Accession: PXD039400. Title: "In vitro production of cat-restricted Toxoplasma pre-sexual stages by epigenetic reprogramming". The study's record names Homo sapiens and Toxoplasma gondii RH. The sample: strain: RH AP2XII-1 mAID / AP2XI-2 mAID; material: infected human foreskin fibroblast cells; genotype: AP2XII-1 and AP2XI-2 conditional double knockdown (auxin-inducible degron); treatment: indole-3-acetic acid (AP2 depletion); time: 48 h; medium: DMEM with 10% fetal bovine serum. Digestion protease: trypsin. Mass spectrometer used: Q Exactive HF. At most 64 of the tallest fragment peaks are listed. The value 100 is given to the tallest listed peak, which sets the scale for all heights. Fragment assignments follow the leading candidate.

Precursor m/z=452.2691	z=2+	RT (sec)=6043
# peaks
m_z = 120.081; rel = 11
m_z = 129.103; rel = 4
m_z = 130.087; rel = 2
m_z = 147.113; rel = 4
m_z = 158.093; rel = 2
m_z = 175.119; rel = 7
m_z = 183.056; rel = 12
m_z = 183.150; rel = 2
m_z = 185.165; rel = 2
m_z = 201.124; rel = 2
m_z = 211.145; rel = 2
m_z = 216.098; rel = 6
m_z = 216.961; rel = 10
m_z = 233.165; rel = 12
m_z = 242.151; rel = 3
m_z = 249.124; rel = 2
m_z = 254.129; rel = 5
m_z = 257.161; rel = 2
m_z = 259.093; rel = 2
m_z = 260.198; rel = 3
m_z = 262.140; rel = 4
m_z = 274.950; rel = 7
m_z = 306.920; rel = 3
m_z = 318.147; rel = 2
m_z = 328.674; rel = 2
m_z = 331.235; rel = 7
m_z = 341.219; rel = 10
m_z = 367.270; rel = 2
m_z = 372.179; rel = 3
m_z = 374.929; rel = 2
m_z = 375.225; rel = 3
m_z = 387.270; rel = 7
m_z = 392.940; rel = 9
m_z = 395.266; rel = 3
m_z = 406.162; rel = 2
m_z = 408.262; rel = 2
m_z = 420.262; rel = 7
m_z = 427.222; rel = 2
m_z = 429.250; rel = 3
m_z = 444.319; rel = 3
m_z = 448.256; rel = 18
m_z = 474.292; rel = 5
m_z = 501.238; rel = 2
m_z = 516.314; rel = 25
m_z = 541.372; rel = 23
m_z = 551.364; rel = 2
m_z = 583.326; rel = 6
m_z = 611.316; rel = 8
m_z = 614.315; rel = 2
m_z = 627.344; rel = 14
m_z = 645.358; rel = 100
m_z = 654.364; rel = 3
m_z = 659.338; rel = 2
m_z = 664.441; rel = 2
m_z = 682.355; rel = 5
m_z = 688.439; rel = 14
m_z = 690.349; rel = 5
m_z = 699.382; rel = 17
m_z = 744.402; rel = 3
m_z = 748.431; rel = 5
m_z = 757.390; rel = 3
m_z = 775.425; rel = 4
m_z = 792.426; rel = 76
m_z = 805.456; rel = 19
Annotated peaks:
y1	147.113
y2	260.198
y3	331.235
y4	444.319
y5	541.372
y6	688.439
b2	216.098
y1-H2O	129.103
y1-NH3	130.087
F immonium	120.081
ID: TNFPIALK (90%)
PTMs: none | Calculated monoisotopic mass: 902.5226 Da | Mass error: +1.2 ppm | Cleavages seen: 6 of 7 | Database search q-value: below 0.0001 | Precursor neutral mass: 902.524 Da | Order taken from the database: T1-N2